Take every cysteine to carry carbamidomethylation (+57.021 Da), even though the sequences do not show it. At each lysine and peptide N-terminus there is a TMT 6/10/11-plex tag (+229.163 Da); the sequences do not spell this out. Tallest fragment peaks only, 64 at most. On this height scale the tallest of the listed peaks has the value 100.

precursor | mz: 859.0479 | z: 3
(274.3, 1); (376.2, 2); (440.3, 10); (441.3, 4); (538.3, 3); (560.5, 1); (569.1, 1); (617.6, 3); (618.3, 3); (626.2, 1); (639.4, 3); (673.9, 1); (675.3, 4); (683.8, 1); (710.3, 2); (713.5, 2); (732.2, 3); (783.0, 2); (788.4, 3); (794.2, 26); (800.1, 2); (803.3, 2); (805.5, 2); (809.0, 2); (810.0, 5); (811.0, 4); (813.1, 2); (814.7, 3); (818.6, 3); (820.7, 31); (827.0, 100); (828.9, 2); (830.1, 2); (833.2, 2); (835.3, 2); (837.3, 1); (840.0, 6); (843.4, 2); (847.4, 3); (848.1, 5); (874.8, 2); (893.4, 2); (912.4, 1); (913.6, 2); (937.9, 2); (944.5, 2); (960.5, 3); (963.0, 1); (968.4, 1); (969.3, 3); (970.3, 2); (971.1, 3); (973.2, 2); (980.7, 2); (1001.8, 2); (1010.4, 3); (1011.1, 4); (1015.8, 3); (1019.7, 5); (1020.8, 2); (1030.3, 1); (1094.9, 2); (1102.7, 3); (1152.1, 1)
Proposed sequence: EAGLS[+79.9663]QSHDDLSNTTATPS[+79.9663]VR - 0.30 / EAGLSQS[+79.9663]HDDLSNTTATPS[+79.9663]VR - 0.25 / EAGLS[+79.9663]QSHDDLSNTTAT[+79.9663]PSVR - 0.20 / EAGLSQS[+79.9663]HDDLSNTTAT[+79.9663]PSVR - 0.15
Positional isomers that this scan does not fully resolve.
Ion assignments for the leading candidate:
y4-H3PO4	440.3
b10++	675.3
y5	639.4
b11++	732.2
b16++	969.3
y4	538.3
b19-H3PO4++	1102.7
y8-H3PO4	814.7

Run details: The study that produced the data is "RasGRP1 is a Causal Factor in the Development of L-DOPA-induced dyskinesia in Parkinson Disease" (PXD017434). The sample is from Mus musculus. Digestion: trypsin. Recorded with CID fragmentation (instrument: Orbitrap Fusion). Fragments were measured at unit resolution, so match them within 0.5 m/z.